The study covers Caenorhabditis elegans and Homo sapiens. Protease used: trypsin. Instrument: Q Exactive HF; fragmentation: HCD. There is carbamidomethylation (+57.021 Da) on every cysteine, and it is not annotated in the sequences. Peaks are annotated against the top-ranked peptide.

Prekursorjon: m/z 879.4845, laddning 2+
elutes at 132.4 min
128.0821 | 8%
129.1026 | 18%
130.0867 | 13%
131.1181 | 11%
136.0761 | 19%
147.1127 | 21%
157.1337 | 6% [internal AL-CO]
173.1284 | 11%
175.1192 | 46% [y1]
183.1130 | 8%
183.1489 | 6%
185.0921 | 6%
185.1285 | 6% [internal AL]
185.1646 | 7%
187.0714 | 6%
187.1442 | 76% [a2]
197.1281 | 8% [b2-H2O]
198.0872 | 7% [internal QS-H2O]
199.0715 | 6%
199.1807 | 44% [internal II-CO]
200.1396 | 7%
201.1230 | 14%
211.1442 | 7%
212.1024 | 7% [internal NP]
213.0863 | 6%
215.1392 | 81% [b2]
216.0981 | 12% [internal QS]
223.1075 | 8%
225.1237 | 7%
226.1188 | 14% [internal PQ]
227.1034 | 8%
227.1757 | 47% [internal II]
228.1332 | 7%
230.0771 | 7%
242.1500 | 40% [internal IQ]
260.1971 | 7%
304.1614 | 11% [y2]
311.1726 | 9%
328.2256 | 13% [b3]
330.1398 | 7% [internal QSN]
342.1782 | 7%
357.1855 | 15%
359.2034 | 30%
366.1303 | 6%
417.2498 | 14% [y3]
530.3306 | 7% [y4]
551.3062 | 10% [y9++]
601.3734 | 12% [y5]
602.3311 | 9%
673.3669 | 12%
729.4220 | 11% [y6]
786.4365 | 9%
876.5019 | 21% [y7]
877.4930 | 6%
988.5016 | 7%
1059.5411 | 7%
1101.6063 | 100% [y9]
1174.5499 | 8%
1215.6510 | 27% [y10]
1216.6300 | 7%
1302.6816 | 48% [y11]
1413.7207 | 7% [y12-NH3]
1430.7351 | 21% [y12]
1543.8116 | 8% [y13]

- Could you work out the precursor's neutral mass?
  The m/z less the proton mass (1.00728), all multiplied by 2, is 1756.954 Da.

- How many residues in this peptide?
  A total of 15 residues.

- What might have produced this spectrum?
  TIIQSNPQFQALIER, 0.99

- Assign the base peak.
  m/z 1101.6063 is y9: the last 9 residues (PQFQALIER), charge 1+.

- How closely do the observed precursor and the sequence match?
  The calculated m/z comes out at 879.4809, for an error of +4.1 ppm.

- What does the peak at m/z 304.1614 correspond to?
  That peak, m/z 304.1614, is y2: the last 2 residues (ER), charge 1+.